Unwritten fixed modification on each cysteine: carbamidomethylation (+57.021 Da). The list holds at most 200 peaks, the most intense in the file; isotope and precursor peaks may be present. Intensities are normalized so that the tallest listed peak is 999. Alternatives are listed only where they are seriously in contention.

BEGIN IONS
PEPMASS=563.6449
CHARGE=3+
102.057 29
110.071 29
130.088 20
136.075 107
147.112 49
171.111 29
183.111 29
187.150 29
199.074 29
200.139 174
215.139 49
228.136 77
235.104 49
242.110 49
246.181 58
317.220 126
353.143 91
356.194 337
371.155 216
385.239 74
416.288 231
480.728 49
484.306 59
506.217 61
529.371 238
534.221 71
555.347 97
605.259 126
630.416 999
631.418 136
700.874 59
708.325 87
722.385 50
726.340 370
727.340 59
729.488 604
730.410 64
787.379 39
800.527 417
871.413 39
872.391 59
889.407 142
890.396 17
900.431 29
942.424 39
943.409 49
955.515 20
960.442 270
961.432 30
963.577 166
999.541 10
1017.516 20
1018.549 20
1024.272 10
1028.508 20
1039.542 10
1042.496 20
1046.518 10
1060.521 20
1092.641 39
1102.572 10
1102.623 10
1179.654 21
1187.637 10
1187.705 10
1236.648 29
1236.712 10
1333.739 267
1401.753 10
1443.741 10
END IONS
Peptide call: NLQPGSEYAVTLVAVK
Conf.: very high
Monoisotopic mass: 1687.9145 Da | Precursor mass error: -1.0 ppm | Backbone bonds with an ion: 13 of 15 | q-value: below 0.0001 | Precursor neutral mass: 1687.913 Da
Fragment annotation:
m/z 147.112: y1
m/z 246.181: y2
m/z 317.220: y3
m/z 416.288: y4
m/z 529.371: y5
m/z 630.416: y6
m/z 729.488: y7
m/z 800.527: y8
m/z 963.577: y9
m/z 1092.641: y10
m/z 1179.654: y11
m/z 1333.739: y13
m/z 228.136: b2
m/z 356.194: b3
m/z 726.340: b7
m/z 889.407: b8
m/z 960.442: b9
m/z 1443.741: b14
m/z 130.088: y1-NH3
m/z 722.385: y14-H2O 2+
m/z 708.325: b7-H2O
m/z 872.391: b8-NH3
m/z 942.424: b9-H2O
m/z 943.409: b9-NH3
m/z 1042.496: b10-NH3
m/z 200.139: a2
m/z 171.111: internal AV
m/z 215.139: internal TL
m/z 371.155: internal PGSE
m/z 534.221: internal PGSEY
m/z 605.259: internal PGSEYA
m/z 136.075: imm. Y
m/z 631.418: y6 iso1
m/z 727.340: b7 iso1

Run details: The material is from Sus scrofa domesticus. The sample: material: spermatozoa. Proteins were subjected to digestion with trypsin. The instrument in this experiment was TripleTOF 5600.